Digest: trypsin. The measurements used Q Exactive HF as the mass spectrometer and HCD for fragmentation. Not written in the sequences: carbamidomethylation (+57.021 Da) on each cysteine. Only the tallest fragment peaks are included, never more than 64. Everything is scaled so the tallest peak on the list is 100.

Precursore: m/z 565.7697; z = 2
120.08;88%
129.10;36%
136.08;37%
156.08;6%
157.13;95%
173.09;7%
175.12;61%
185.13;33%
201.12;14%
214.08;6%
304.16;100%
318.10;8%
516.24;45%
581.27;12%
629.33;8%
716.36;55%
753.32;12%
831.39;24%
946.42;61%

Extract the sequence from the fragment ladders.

The neutral mass is 1129.525 Da for the 2+ precursor at m/z 565.7697.

Stepping through the y ions from the C-terminus, beginning from water plus a proton (19.018):
y1 175.12: +156.10 = R
y2 304.16: +129.04 = E
y4 516.24: +212.08 = possibly D + P
y5 629.33: +113.09 = L/I
y6 716.36: +87.03 = S
y7 831.39: +115.03 = D
y8 946.42: +115.03 = D
Last y ion to MH+: 184.11 = possibly A + L/I

So far the sequence reads (184.11 Da)DDSL(212.08 Da)ER, with masses in place of the unread parts. L is written for L/I.

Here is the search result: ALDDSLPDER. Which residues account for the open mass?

184.11: AL, 184.121 by calculation
212.08: PD, 212.080 by calculation
The peptide's calculated mass is 1129.525 Da.

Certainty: 99%
Identified fragments: {"175.12": "y1", "304.16": "y2", "516.24": "y4", "629.33": "y5", "716.36": "y6", "831.39": "y7", "946.42": "y8", "185.13": "b2", "157.13": "a2", "201.12": "internal-SL", "318.10": "internal-DDS"}